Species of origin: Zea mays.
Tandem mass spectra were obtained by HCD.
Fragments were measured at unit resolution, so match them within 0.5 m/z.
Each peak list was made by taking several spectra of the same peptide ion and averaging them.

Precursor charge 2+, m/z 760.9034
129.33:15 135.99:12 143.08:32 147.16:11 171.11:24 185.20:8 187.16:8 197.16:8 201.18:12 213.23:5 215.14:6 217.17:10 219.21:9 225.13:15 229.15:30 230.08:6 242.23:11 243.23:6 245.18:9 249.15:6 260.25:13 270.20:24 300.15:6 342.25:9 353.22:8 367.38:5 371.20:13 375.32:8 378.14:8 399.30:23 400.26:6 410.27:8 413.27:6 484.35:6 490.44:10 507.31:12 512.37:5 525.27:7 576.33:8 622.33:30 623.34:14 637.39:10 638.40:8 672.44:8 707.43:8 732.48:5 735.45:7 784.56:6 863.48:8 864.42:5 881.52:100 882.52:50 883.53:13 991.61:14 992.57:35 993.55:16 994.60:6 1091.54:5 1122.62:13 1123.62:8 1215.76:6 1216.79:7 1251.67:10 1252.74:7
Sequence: GIVELQPFFDDIK
Estimated probability: 0.99
Modifications: none
Formula: C72H109N15O21
Cleavages seen: 12 of 12
Residues the ladder does not order: none
Explained peaks:
- 881.52: y7+
- 882.52: y7+ isotope
- 992.57: y8-NH3+
- 143.08: a2+
- 622.33: b6-H2O+
- 171.11: b2+
- 270.20: b3+
- 399.30: b4+
- 993.55: y8-NH3+ isotope
- 991.61: y8-H2O+
- 1122.62: y9+
- 371.20: a4+
- 260.25: y2+
- 147.16: y1+
- 242.23: a3+ or y2-H2O+
- 637.39: y5+
- 1251.67: y10+
- 490.44: y4+
- 1123.62: y9+ isotope
- 375.32: y3+
- 863.48: y7-H2O+
- 1252.74: y10+ isotope
- 484.35: a5+
- 784.56: y6+
- 400.26: b4+ isotope
- 732.48: y12++
- 512.37: b5+